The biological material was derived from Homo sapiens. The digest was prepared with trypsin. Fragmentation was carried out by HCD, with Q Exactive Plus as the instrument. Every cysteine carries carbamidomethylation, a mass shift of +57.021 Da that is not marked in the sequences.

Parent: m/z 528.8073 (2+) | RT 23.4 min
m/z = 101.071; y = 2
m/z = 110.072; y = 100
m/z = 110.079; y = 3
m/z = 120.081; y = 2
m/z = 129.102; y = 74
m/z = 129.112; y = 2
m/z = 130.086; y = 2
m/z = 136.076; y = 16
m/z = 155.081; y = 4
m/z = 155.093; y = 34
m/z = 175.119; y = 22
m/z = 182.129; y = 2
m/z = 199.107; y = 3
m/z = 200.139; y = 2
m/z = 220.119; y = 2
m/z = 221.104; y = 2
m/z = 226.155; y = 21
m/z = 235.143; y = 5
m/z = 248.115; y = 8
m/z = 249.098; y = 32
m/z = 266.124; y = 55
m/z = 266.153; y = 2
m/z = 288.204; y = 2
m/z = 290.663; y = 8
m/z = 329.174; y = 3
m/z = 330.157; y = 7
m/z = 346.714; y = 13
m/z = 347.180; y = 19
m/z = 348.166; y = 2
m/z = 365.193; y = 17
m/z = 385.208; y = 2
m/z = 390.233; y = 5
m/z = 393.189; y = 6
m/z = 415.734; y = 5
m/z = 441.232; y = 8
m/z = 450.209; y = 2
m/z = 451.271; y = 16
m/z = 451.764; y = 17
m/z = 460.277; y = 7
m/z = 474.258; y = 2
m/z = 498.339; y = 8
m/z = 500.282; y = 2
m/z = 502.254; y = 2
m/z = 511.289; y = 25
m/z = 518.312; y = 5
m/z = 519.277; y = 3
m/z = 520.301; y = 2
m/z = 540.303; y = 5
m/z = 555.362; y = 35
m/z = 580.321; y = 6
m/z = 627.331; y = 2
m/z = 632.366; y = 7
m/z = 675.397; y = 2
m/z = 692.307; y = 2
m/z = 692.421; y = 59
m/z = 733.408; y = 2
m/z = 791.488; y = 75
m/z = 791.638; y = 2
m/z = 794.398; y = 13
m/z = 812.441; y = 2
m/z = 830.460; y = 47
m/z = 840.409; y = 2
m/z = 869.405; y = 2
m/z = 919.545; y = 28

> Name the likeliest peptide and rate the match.
HQVHGPLLR, 99%

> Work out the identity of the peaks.
101.071 (immonium Q); 110.072 (immonium H); 129.112 (immonium R); 155.081 (int. GP); 175.119 (y1); 248.115 (b2-H2O); 249.098 (b2-NH3); 266.124 (b2); 288.204 (y2); 346.714 (y6 2+); 347.180 (b3-H2O); 348.166 (b3-NH3); 365.193 (b3); 385.208 (b7 2+); 451.764 (y8-NH3 2+); 460.277 (y8 2+); 474.258 (a4); 498.339 (y4); 502.254 (b4); 555.362 (y5); 675.397 (y6-NH3); 692.421 (y6); 791.488 (y7); 919.545 (y8)

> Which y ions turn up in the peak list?
y1, y2, y4, y5, y6, y7 and y8.

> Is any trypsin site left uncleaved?
It has none.

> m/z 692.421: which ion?
Identity of m/z 692.421: y6 - the last 6 residues (HGPLLR), charge 1+.

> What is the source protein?
Basement membrane-specific heparan sulfate proteoglycan core protein (HSPG2, P98160), residues 2871 to 2879.